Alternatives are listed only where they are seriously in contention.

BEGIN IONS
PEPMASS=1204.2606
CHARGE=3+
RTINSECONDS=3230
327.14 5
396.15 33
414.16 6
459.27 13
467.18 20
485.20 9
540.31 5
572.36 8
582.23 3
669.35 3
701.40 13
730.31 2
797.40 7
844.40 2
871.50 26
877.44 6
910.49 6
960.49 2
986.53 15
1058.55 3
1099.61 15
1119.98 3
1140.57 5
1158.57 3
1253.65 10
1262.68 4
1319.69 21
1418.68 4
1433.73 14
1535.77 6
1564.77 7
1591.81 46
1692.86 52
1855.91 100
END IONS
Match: [-17.0265]-QSQSAPLTVEEQIM[+15.9949]TIYTGTNGYLDGLEIGQVR (confidence 0.90)
PTMs: cyclisation to pyroglutamate on the N-terminus and oxidation on M14
Chemical formula: C156H248N40O56S
Calculated mass: 3609.7509 Da
Error: +2.5 ppm
Explained intensity: 74%
Protein's organism: Arabidopsis thaliana
Precursor neutral mass: 3609.760 Da
What each peak is:
  327.14 b3
  414.16 b4
  459.27 y4
  485.20 b5
  540.31 int PLTVE
  669.35 int PLTVEE
  701.40 y6
  871.50 y8
  877.44 b9-H2O
  986.53 y9
  1099.61 y10
  1262.68 y11
  1319.69 y12
  1433.73 y13
  1591.81 y15
  1692.86 y16
  1855.91 y17

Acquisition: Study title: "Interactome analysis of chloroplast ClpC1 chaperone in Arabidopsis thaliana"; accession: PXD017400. The origin of the sample is Arabidopsis thaliana. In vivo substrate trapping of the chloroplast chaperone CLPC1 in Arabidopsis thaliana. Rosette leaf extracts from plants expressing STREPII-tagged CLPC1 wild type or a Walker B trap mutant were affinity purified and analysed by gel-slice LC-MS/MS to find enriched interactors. Experimental condition: material: rosette leaf, StrepTactin affinity eluate. The digestion used trypsin. MS used: Q Exactive.